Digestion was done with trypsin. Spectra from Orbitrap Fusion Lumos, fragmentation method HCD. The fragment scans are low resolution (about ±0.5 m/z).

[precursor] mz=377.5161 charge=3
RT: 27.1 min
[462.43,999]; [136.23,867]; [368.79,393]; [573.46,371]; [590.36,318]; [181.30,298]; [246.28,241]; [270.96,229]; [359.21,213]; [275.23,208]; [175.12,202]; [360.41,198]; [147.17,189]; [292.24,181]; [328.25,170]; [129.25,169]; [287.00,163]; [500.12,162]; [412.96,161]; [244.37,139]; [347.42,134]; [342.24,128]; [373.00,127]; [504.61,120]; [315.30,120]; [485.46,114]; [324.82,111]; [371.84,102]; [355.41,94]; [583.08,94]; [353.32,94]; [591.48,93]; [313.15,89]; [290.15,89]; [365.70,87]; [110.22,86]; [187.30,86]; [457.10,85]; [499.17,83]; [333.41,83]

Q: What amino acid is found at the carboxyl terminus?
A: K, lysine.

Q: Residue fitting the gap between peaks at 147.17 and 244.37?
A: Delta = 97.20; match: proline (P) (residue mass 97.05).

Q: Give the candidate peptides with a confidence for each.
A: KAAADDGEEPK 99%

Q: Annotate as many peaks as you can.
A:
* 147.17 = y1+
* 244.37 = y2+
* 136.23 = b3++
* 342.24 = b4+
* 287.00 = b6++
* 315.30 = b7++

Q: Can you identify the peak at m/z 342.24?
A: That's b4+ at m/z 342.24, in other words the first 4 residues (KAAA), charge 1+.

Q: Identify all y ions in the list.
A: y1 and y2.

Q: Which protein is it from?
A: DNA repair nuclease/redox regulator APEX1 (Apex1, P28352), residues 7 to 17.

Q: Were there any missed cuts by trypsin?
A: 1: after K1.